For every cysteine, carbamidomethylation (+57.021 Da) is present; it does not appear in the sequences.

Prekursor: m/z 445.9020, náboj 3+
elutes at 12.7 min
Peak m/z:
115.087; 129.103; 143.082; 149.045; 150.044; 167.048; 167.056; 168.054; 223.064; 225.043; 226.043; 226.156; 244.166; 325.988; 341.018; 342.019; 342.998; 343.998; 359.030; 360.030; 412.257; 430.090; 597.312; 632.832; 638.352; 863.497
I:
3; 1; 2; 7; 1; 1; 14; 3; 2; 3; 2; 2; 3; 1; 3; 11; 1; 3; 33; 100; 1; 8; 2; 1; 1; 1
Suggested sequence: AASDQPKPEPAPK
Confidence: 90%
Also possible: none in contention
Mods: none
Chemical formula: C58H94N16O20
Error: +0.9 ppm
Share of listed intensity explained: 9%
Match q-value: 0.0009
Protein match: Probable fatty acyl-CoA transferase Rv3272 (Rv3272, P96877)
Residues: 225-237
Assignments: y2+ (244.17), y4+ (412.26), y6+ (638.35), y8+ (863.50), y11++ (597.31), y12++ (632.83), b2+ (143.08), y1-H2O+ (129.10), y2-H2O+ (226.16), a2+ (115.09)

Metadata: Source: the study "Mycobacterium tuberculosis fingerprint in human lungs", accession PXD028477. Species listed for the study: Homo sapiens and Mycobacterium tuberculosis H37Rv. Recorded for this sample: material: exhaled breath condensate; extract: total protein, trypsin digest. Cleaved with trypsin. The peptides were measured on Q Exactive HF-X.